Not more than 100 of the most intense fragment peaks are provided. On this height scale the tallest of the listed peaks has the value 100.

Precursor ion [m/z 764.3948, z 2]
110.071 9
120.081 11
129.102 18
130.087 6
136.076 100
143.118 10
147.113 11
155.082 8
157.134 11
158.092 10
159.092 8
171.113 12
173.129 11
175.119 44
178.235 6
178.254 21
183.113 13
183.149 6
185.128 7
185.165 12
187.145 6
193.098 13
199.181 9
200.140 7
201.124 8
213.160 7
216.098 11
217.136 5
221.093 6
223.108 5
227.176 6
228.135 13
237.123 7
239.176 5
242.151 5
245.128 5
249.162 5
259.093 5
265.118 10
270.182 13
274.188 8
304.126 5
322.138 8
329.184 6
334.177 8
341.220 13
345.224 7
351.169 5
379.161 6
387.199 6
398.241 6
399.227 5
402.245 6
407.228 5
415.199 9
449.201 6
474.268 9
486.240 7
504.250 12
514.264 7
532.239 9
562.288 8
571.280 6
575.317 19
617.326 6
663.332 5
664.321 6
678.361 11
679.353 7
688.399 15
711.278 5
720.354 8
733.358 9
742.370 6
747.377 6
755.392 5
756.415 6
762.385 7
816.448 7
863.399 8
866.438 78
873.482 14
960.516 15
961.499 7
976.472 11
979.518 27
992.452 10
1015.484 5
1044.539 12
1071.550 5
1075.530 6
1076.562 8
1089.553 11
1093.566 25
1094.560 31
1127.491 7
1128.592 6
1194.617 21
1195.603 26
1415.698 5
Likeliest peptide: LGYTNLTSFEQVR
Probability correct: 99%
Modified residues: none | Explained intensity: 41% | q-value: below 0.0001 | Precursor neutral mass: 1526.775 Da | Order not fixed by the main ion series: L1-G2, T7-S8, F9-E10
Annotation: 136.076 [Y immonium] | 866.438 [y7] | 175.119 [y1] | 1094.560 [y9 13C] | 979.518 [y8] | 1093.566 [y9] | 1194.617 [y10] | 504.250 [int FEQV] | 171.113 [b2] | 678.361 [y5] | 120.081 [F immonium] | 143.118 [a2] | 158.092 [y1-NH3] | 532.239 [b5-NH3] | 334.177 [b3] | 322.138 [int GYT] | 274.188 [y2] | 514.264 [y4-NH3] | 379.161 [int YTN] | 402.245 [y3] | 747.377 [y6-H2O] | 329.184 [int TNL] | 755.392 [precursor-H2O++]

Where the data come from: Sample origin: Moorella thermoacetica ATCC 39073. Recorded for this sample: strain: ATCC 39073. Proteins were subjected to digestion with trypsin. Tandem mass spectra were obtained on Orbitrap Fusion Lumos by means of HCD fragmentation.